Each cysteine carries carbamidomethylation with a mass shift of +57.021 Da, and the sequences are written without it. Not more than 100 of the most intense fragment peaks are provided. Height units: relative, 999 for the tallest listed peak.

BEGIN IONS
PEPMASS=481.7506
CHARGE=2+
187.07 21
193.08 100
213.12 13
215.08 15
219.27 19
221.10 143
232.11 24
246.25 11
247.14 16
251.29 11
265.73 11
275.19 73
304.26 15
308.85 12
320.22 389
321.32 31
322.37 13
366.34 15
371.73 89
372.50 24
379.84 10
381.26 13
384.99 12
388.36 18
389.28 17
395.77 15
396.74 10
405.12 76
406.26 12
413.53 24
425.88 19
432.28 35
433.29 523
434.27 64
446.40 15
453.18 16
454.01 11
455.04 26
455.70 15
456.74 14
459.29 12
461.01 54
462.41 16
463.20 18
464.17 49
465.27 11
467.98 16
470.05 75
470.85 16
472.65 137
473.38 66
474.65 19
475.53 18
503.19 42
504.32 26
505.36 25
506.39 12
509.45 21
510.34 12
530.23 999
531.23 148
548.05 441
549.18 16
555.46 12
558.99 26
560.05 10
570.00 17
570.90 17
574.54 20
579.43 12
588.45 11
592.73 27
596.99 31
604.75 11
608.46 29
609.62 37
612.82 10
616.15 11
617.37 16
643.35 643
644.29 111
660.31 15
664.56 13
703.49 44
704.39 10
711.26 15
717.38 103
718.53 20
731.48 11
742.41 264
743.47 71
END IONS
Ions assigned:
530.23 → y4
643.35 → y5 +L
742.41 → y6 +V
371.73 → y6^2+
221.10 → b2 +GY
320.22 → b3 +V
193.08 → a2
433.29 → b4 or y3
472.65 → prec-18^2+
531.23 → y4 13C
644.29 → y5 13C
743.47 → y6 13C
Proposed peptide: GYVLPEER
Estimated confidence: confident, 99%
Modifications: none
Theoretical neutral mass: 961.4869 Da
Intensity explained: 62%
Backbone bonds with an ion: 3 of 7
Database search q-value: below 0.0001
Measured neutral mass: 961.487 Da

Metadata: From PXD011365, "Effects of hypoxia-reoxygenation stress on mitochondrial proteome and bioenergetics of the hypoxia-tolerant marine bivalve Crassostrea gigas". Sampled organism(s): Magallana gigas. Sample conditions: material: gill mitochondria; extract: phosphoprotein-enriched mitochondrial proteins. The proteins underwent trypsin digestion. Fragments were measured at unit resolution, so match them within 0.5 m/z.